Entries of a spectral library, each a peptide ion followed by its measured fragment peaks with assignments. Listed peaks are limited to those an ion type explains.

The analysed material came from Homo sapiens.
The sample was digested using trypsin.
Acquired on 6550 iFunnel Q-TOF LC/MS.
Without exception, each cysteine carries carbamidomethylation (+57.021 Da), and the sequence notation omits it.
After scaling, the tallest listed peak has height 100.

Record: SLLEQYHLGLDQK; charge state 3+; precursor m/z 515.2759
1101.56   3.0 [y9] | 672.35   56.4 [y11 2+] | 663.35   3.4 [y11-H2O 2+] | 656.36   3.5 [y6-NH3] | 615.81   19.0 [y10 2+] | 607.29   4.4 [y10-NH3 2+] | 571.30   5.6 [b5] | 560.30   6.7 [y5] |
551.28   10.3 [y9 2+] | 542.78   3.7 [y9-NH3 2+] | 509.27   3.9 [p-H2O 3+] | 371.19   6.0 [internal-LEQ] | 275.17   24.5 [y2] | 258.15   10.7 [y2-NH3] | 257.16   10.5 [y2-H2O] | 243.13   12.7 [y4-H2O 2+] |
201.12   32.6 [b2] | 173.13   100.0 [a2]
Conf.: confident, 99%

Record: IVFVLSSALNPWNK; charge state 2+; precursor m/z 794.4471
1375.73   26.6 [y12] | 1228.67   14.7 [y11] | 1129.59   87.2 [y10] | 1044.60   19.1 [b10] | 1016.51   75.9 [y9] | 929.48   33.0 [y8] | 842.45   18.3 [y7] | 817.48   18.5 [b8] |
658.33   63.6 [y5] | 641.39   17.0 [b6-H2O] | 572.38   15.4 [b5] | 544.28   55.1 [y4] | 447.26   24.2 [internal-FVLS] | 447.23   18.0 [y3] | 360.22   49.8 [b3] | 261.15   62.1 [y2] |
213.16   100.0 [b2] | 185.16   49.5 [a2] | 147.11   17.4 [y1] | 130.08   15.3 [y1-NH3] | 120.08   21.6 [Imm-F]
Conf.: confident, 99%